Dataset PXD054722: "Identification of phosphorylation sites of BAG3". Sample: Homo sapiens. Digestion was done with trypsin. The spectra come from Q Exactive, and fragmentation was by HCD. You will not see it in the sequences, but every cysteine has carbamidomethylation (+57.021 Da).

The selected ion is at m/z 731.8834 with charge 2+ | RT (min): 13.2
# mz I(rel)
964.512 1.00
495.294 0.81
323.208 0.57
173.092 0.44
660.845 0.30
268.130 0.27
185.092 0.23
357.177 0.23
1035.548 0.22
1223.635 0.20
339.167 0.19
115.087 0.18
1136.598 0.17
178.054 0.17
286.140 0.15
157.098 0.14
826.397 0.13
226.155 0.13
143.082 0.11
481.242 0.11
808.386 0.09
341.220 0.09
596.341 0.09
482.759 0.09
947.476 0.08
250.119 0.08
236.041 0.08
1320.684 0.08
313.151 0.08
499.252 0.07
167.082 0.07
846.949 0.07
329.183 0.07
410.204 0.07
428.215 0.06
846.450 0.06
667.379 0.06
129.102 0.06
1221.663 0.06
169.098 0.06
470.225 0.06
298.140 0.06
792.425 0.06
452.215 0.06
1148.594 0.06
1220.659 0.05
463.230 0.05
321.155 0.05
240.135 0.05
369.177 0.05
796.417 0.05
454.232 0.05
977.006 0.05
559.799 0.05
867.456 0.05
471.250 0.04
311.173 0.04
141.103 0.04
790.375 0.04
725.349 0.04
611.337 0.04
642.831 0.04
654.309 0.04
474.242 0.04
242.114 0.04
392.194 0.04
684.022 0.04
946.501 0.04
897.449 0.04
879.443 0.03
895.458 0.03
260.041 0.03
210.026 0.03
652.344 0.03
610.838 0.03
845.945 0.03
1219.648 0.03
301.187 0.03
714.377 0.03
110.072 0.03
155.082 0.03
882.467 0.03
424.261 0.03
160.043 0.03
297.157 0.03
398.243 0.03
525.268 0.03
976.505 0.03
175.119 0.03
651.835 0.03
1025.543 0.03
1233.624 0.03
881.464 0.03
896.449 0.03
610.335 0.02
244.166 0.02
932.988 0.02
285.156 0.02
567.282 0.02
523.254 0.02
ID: AAPSTAPAEATPPKPG (prob. 0.99)
Modifications: none
Share of listed intensity explained: 70%
Backbone bonds with an ion: 13 of 15
Protein: BAG family molecular chaperone regulator 3 (BAG3, O95817)
Protein positions: 396-411
Cleavage: one end was not made by the enzyme
Annotation: 115.087 (a2) | 141.103 (int AP-CO) | 143.082 (b2) | 155.082 (y2-H2O) | 157.098 (int PS-CO) | 167.082 (int PS-H2O) | 169.098 (int AP) | 173.092 (y2) | 185.092 (int PS) | 226.155 (int PK) | 240.135 (b3) | 268.130 (int PST-H2O) | 286.140 (int PST) | 298.140 (int PAE) | 301.187 (y3) | 323.208 (int PPK) | 357.177 (int APST) | 369.177 (int APAE) | 398.243 (y4) | 410.204 (b5-H2O) | 428.215 (b5) | 454.232 (int PSTAP) | 470.225 (int PAEAT) | 474.242 (y10-NH3^2) | 481.242 (b6-H2O) | 482.759 (y10^2) | 495.294 (y5) | 499.252 (b6) | 525.268 (int PSTAPA) | 559.799 (y12-H2O^2) | 567.282 (int PAEATP) | 596.341 (y6) | 651.835 (y14-H2O^2) | 660.845 (y14^2) | 667.379 (y7) | 796.417 (y8) | 867.456 (y9) | 946.501 (y10-H2O) | 964.512 (y10) | 1035.548 (y11) | 1136.598 (y12) | 1223.635 (y13) | 1320.684 (y14)